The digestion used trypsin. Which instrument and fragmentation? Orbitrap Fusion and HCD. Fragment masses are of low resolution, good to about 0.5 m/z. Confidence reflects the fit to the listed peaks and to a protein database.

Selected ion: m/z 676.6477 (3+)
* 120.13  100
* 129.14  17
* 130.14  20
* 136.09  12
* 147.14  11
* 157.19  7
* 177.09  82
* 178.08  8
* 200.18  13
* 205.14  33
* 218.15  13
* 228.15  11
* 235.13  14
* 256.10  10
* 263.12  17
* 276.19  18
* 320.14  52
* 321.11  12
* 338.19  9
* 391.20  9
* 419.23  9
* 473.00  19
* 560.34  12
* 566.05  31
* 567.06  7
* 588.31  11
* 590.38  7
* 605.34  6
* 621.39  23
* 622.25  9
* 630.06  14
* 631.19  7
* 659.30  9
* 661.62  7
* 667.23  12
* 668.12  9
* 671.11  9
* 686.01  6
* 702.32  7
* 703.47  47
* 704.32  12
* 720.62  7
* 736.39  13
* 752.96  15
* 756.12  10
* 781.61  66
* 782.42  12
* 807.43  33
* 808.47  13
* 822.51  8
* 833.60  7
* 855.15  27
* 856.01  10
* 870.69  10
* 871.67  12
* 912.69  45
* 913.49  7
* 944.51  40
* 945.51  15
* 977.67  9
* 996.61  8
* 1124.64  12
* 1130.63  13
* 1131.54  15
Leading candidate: GFDFGVFQWHADGSSTAAK (99%)
Formula: C93H126N24O28 | Theoretical neutral mass: 2026.9173 Da | Mass error: +1.9 ppm | Bonds covered: 14 of 18 | Observed mass: 2026.921 Da | Order not shown by the fragments: G1-F2, G13-T16
Matched peaks:
* 120.13  100 <F immonium>
* 129.14  17 <y1-H2O>
* 130.14  20 <y1-NH3>
* 136.09  12 <unassigned>
* 147.14  11 <y1>
* 157.19  7 <unassigned>
* 177.09  82 <a2>
* 178.08  8 <unassigned>
* 200.18  13 <y2-H2O>
* 205.14  33 <b2>
* 218.15  13 <y2>
* 228.15  11 <unassigned>
* 235.13  14 <unassigned>
* 256.10  10 <unassigned>
* 263.12  17 <unassigned>
* 276.19  18 <unassigned>
* 320.14  52 <b3>
* 321.11  12 <unassigned>
* 338.19  9 <unassigned>
* 391.20  9 <unassigned>
* 419.23  9 <unassigned>
* 473.00  19 <y10++>
* 560.34  12 <unassigned>
* 566.05  31 <y11++>
* 567.06  7 <unassigned>
* 588.31  11 <unassigned>
* 590.38  7 <unassigned>
* 605.34  6 <b6-H2O>
* 621.39  23 <y7>
* 622.25  9 <y7 isotope>
* 630.06  14 <y12++>
* 631.19  7 <unassigned>
* 659.30  9 <unassigned>
* 661.62  7 <unassigned>
* 667.23  12 <unassigned>
* 668.12  9 <unassigned>
* 671.11  9 <unassigned>
* 686.01  6 <unassigned>
* 702.32  7 <unassigned>
* 703.47  47 <y13++>
* 704.32  12 <unassigned>
* 720.62  7 <unassigned>
* 736.39  13 <y8>
* 752.96  15 <y14++>
* 756.12  10 <unassigned>
* 781.61  66 <y15++>
* 782.42  12 <unassigned>
* 807.43  33 <y9>
* 808.47  13 <y9 isotope>
* 822.51  8 <unassigned>
* 833.60  7 <unassigned>
* 855.15  27 <y16++>
* 856.01  10 <unassigned>
* 870.69  10 <b16++>
* 871.67  12 <unassigned>
* 912.69  45 <y17++>
* 913.49  7 <unassigned>
* 944.51  40 <y10>
* 945.51  15 <y10 isotope>
* 977.67  9 <unassigned>
* 996.61  8 <unassigned>
* 1124.64  12 <unassigned>
* 1130.63  13 <y11>
* 1131.54  15 <unassigned>